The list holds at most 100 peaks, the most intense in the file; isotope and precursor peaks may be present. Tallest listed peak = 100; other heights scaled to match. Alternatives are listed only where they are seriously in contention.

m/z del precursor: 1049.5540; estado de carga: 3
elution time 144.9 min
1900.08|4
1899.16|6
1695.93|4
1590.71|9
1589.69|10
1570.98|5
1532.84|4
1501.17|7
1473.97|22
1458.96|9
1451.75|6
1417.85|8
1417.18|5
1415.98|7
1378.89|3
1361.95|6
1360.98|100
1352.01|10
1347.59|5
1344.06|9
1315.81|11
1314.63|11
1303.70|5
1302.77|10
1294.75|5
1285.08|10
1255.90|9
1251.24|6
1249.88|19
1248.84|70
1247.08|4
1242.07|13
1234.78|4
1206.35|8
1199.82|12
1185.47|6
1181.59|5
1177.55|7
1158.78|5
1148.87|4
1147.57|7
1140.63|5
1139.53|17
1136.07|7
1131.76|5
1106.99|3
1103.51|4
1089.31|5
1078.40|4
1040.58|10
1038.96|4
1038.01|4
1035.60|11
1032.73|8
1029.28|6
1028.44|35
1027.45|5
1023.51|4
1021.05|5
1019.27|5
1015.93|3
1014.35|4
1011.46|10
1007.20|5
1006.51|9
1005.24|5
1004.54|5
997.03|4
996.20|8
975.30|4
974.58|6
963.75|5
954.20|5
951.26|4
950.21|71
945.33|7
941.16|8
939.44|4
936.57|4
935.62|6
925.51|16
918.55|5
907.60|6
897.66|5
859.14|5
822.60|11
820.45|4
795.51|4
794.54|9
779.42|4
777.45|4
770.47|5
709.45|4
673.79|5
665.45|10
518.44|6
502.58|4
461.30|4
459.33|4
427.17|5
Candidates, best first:
1. TVILPIVNREIPIVGDDYVDMEFGSGAVK, 99%
Modified residues: none
Formula: C142H228N34O44S
Calculated monoisotopic mass: 3145.6369 Da
Explained intensity: 53%
From protein: Valine--tRNA ligase (valS, Q05873)
Location: 249-277
Organism: Bacillus subtilis
Order taken from the database: T1-V2, P5-I6, N8-E10, P12-I13, S25-G26, A27-K29
Peak identities: [(1360.98, "y25++"), (950.21, "y18++"), (1248.84, "b11"), (1473.97, "y27++"), (1249.88, "b11 13C"), (1139.53, "y11"), (925.51, "y9"), (1242.07, "b22++"), (822.60, "a8"), (1589.69, "y15"), (1352.01, "y25-H2O++"), (1040.58, "y10"), (1302.77, "y12"), (665.45, "y7"), (1344.06, "b24++"), (1458.96, "b13"), (1006.51, "y19++"), (1590.71, "y15 13C"), (794.54, "y8"), (1255.90, "y23++"), (1206.35, "y22++"), (1415.98, "b26++"), (518.44, "y6"), (1140.63, "y11 13C"), (1303.70, "y12 13C"), (461.30, "y5"), (1532.84, "y14"), (1023.51, "y10-NH3"), (777.45, "y8-NH3")]

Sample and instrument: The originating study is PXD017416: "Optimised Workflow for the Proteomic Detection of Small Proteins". The biological source of the sample is Bacillus subtilis subsp. subtilis str. 168. Conditions of this sample: strain: 168 trp+; material: cells; extract: Lys-C digest; method: LTQ Orbitrap Elite, CID. Fragmentation mode: CID. Fragment m/z values are accurate only to about 0.5.